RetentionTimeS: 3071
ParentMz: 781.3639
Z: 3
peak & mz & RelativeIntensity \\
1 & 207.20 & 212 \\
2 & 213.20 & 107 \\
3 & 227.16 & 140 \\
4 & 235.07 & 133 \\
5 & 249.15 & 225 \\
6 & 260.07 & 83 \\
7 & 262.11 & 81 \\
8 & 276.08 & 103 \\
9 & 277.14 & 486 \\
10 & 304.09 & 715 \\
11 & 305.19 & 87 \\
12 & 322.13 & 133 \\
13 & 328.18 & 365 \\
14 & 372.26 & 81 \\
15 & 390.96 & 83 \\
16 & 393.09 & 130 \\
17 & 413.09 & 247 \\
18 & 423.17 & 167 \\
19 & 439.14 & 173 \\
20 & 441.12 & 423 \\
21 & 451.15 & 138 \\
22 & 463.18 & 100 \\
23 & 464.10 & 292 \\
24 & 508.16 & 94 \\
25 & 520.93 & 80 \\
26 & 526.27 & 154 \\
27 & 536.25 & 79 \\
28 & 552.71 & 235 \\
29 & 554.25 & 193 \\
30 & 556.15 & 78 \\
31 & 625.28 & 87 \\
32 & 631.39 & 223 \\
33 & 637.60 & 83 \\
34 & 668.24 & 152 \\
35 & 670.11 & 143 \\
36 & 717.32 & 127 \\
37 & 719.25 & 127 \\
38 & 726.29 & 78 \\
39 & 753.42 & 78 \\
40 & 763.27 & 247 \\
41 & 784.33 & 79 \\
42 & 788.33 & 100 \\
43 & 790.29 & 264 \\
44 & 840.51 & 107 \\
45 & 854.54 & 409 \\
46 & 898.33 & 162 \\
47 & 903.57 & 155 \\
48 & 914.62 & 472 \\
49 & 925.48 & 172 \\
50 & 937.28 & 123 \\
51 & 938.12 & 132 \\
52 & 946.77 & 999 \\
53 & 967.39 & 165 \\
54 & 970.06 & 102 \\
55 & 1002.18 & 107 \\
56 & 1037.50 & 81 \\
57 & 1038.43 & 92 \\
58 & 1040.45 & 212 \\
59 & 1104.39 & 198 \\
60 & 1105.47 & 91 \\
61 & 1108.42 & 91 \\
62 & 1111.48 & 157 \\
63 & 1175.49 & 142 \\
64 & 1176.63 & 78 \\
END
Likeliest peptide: SSFEPDDLIYAHIAGM[Oxidation]DAFAR (confidence 99%)
Mods: oxidation on M16
Elemental formula: C104H152N26O34S
Calculated mass: 2341.0685 Da
Explained intensity: 37%
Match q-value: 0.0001
From protein: Xylose isomerase (xylA, P0CI80)
Position in protein: 351-371
Neutral mass: 2341.070 Da
Residues whose order the peaks leave open: S1-F3, D7-I9, A14-D17, F19-R21
Labelled peaks: 304.09 (b3-H2O); 322.13 (b3); 393.09 (y3); 451.15 (b4); 464.10 (y4); 552.71 (y10++); 631.39 (y17+++); 670.11 (y12++); 840.51 (y15++); 854.54 (y8); 898.33 (y16++); 946.77 (y17++); 967.39 (y9); 1104.39 (y10); 1105.47 (y10 M+1); 1175.49 (y11); 1176.63 (y11 M+1)

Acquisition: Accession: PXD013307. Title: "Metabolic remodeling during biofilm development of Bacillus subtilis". organism=Bacillus subtilis subsp. subtilis NCIB 3610 = ATCC 6051 = DSM 10. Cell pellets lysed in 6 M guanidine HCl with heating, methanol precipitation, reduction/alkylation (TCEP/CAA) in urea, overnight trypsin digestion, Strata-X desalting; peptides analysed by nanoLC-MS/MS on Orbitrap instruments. Conditions of this sample: strain: NCIB 3610; material: pellicle biofilm cells; time: 32 h. The protein sample was treated with trypsin for digestion. Ions fragmented via HCD. Fragments were measured at unit resolution, so match them within 0.5 m/z.